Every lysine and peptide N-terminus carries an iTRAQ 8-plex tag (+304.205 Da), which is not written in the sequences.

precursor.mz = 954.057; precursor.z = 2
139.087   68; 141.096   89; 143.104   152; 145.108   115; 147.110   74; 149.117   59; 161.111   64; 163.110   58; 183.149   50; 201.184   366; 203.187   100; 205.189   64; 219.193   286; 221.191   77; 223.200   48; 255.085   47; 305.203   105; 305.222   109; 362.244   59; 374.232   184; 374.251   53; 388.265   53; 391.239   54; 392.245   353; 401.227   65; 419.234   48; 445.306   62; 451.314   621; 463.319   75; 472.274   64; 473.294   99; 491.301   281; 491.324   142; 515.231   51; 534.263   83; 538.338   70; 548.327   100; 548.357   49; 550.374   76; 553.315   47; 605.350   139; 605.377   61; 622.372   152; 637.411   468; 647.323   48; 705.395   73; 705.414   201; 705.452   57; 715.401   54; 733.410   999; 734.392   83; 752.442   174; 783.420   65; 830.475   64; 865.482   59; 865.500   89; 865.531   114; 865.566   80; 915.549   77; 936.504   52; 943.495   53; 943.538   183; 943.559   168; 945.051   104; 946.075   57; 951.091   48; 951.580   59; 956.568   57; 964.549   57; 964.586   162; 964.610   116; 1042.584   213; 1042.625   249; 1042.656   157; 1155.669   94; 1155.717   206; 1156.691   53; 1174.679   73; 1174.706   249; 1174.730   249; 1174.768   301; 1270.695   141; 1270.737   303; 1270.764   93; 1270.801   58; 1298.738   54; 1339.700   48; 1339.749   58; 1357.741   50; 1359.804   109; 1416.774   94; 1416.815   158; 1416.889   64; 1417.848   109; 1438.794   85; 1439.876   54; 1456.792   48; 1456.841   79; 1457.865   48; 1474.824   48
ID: SVGGQPIVIDSVK
Probability correct: 0.99
Protein match: glutamate-1-semialdehyde 2,1-aminomutase (Ahy_A03g016588, A0A445E3R9)
Neutral mass: 1906.099 Da
Assignments: 733.410 [b5] | 451.314 [y1] | 637.411 [y3] | 392.245 [b1] | 1270.737 [b10] | 1042.625 [b8] | 1174.730 [y8] | 1155.717 [b9] | 705.414 [a5] | 752.442 [y4] | 943.559 [b7] | 1416.815 [y11] | 605.350 [b4] | 964.610 [y6] | 865.531 [y5] | 1359.804 [y10] | 945.051 [precursor-H2O(2+)] | 548.327 [b3] | 473.294 [b2-H2O] | 1438.794 [b12-H2O] | 1456.841 [b12] | 915.549 [a7] | 463.319 [a2] | 830.475 [b6] | 1339.749 [b11-H2O] | 715.401 [b5-H2O] | 1357.741 [b11]

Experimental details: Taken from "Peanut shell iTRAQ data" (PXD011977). This one is from Arachis hypogaea. Experimental condition: run type: fraction series; material: shell; extract: high-pH reversed-phase peptide fraction; itraq channels: mixed treatment conditions. The digestion used trypsin. Measured on TripleTOF 5600.